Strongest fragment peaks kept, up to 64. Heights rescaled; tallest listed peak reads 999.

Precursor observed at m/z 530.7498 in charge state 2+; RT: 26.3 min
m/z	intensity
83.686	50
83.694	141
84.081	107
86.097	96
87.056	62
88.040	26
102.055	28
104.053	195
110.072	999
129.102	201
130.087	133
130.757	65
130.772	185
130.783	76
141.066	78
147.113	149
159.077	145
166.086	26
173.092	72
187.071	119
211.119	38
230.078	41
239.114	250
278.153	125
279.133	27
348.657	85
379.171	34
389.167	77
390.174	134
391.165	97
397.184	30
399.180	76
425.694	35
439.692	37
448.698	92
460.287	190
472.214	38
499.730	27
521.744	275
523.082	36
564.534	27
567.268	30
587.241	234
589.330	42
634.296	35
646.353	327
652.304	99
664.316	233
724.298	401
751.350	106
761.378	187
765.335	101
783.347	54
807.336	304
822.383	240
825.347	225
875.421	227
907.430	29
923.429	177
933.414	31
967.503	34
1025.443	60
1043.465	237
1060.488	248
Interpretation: HTASPTGMMK 99%
Monoisotopic mass: 1059.4841 Da | Error: +0.9 ppm | Source protein: Protein transport protein Sec24D (SEC24D, O94855) | Neutral mass: 1059.485 Da | Stretches of unproven order: T6-G7
Matched peaks: 84.08 K-NH3 immonium; 104.05 M immonium; 110.07 H immonium; 129.10 y1-H2O; 130.09 y1-NH3; 141.07 int AS-H2O; 147.11 y1; 159.08 int AS; 173.09 int TA; 211.12 a2; 239.11 b2; 278.15 y2; 379.17 b4-H2O; 397.18 b4; 448.70 b9-H2O++; 521.74 prec-H2O++; 567.27 y5; 634.30 b7-H2O; 652.30 b7; 664.32 y6; 751.35 y7; 765.34 b8-H2O; 783.35 b8; 822.38 y8; 923.43 y9; 1060.49 prec

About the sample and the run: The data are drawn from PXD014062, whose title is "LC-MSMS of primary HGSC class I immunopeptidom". Species of origin: Homo sapiens. Conditions of this sample: material: ovarian tumor tissue; clinical group: high-grade serous ovarian carcinoma; extract: MHC class I immunoprecipitated peptides (W6/32). There was no protease digestion in this experiment. The experiment used Q Exactive HF as its mass spectrometer.